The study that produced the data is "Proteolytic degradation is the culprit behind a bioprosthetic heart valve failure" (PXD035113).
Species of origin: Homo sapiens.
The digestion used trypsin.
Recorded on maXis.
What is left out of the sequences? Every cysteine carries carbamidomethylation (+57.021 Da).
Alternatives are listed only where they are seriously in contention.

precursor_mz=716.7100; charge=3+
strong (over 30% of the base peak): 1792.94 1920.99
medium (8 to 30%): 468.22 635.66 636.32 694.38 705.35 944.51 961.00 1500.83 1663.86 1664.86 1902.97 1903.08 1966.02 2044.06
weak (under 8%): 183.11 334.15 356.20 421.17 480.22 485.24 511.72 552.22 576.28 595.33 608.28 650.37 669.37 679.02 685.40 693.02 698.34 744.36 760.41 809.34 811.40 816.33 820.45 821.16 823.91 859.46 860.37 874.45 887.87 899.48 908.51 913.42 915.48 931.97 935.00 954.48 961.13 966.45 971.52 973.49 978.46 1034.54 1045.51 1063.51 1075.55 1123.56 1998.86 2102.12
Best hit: NIQEYLSILTDPDGKGKEK
Assignment confidence: 90%
Competing matches: none
Molecular formula: C94H154N24O33
Calculated mass: 2147.1110 Da
Intensity explained: 42%
Species: Homo sapiens
Precursor neutral mass: 2147.108 Da
Order not fixed by the main ion series: N1-I2, S7-T10, D11-K19
Peak identities:
- 421.17: QEY internal
- 485.24: b_4
- 694.38: y_13(2+)
- 744.36: b_6-17
- 961.00: y_17(2+)
- 973.49: y_9
- 1500.83: y_14
- 1792.94: y_16
- 1902.97: y_17-18
- 1920.99: y_17